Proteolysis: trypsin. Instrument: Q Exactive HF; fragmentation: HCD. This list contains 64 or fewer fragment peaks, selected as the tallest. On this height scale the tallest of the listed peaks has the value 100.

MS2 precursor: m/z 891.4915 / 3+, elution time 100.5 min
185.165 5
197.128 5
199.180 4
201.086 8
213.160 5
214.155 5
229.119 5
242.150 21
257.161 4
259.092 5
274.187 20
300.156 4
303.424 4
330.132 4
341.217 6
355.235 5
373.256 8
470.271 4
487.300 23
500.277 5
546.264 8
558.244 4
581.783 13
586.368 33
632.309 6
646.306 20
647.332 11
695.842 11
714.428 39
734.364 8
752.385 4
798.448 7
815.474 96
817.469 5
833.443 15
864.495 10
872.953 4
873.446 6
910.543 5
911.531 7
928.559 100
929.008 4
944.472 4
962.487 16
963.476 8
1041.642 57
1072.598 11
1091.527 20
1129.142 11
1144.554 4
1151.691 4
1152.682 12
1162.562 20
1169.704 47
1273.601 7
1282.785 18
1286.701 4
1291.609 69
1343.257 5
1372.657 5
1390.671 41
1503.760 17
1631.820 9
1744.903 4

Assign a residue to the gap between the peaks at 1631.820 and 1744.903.
The interval measures 113.083 and matches leucine or isoleucine (L/I), residue mass 113.084.

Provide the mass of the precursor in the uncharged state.
Applying (m/z − 1.00728) × 3 yields 2671.453 Da.

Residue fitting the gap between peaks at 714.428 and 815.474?
That is a gap of 101.046, so it matches threonine (T) (residue mass 101.048).

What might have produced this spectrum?
KLEEFSVEEAEVLQILTQVNVVR
How sure: almost certain, 99%
Other possibilities: none

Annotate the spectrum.
185.165: internal VL-CO; 201.086: internal EA; 213.160: internal VL; 214.155: internal LQ-CO; 229.119: internal VE; 242.150: internal LQ; 257.161: y2-NH3; 259.092: internal EE; 274.187: y2; 300.156: internal AEV; 330.132: internal EEA; 341.217: internal VLQ; 355.235: internal LQI; 373.256: y3; 470.271: y4-NH3; 487.300: y4; 500.277: b4; 546.264: b9++; 581.783: b10++; 586.368: y5; 646.306: b11++; 695.842: b12++; 714.428: y6; 734.364: b6; 752.385: b13++; 798.448: y7-NH3; 815.474: y7; 833.443: b7; 872.953: b15++; 910.543: y8-H2O; 911.531: y8-NH3; 928.559: y8; 944.472: b8-H2O; 962.487: b8; 1041.642: y9; 1091.527: b9; 1144.554: b10-H2O; 1151.691: y10-H2O; 1152.682: y10-NH3; 1162.562: b10; 1169.704: y10; 1273.601: b11-H2O; 1282.785: y11; 1291.609: b11; 1372.657: b12-H2O; 1390.671: b12; 1503.760: b13; 1631.820: b14; 1744.903: b15

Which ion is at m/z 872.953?
mz=872.953; ion=b15++; description=the first 15 residues (KLEEFSVEEAEVLQI), charge 2+

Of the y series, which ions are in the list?
y2, y3, y4, y5, y6, y7, y8, y9, y10 and y11.